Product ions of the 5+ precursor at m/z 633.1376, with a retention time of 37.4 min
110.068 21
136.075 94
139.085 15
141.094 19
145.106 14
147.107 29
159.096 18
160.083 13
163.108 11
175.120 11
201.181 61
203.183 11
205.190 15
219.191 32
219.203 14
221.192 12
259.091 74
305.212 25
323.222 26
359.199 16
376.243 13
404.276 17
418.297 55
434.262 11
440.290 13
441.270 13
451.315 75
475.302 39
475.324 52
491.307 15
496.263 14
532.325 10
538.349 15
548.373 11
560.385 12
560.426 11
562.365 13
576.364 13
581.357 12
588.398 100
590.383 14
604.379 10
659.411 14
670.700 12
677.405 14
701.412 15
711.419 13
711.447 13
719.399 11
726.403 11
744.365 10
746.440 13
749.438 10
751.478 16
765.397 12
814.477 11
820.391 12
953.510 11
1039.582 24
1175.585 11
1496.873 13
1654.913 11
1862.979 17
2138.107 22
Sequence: [iTRAQ8plex]-LGIYSDAGAFTC[Carbamidomethyl]QVRPGSIFHEK[iTRAQ8plex] (90%)
Modified residues: an iTRAQ 8-plex tag on the N-terminus, carbamidomethylation on C12 and an iTRAQ 8-plex tag on K23; Chemical formula: C128[13C]14H221N37[15N]2O40S; Calculated monoisotopic mass: 3160.6589 Da; Mass error: -2.3 ppm; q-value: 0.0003; Organism: Arachis hypogaea; Observed mass: 3160.652 Da; Order not shown by the fragments: S5-D6, G8-A9, T11-E22
Fragment assignments:
- immonium H, 110.068
- immonium Y, 136.075
- cleaved tag, 305.212
- b1, 418.297
- y1, 451.315
- b2, 475.324
- b3, 588.398
- y14(3+), 670.700
- b4, 751.478
- b6, 953.510
- y13, 1862.979
- y16, 2138.107

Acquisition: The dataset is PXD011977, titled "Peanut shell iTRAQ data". Origin (species): Arachis hypogaea. Conditions of this sample: run type: fraction series; material: shell; extract: high-pH reversed-phase peptide fraction; itraq channels: mixed treatment conditions. Protease: trypsin. Which instrument? TripleTOF 5600.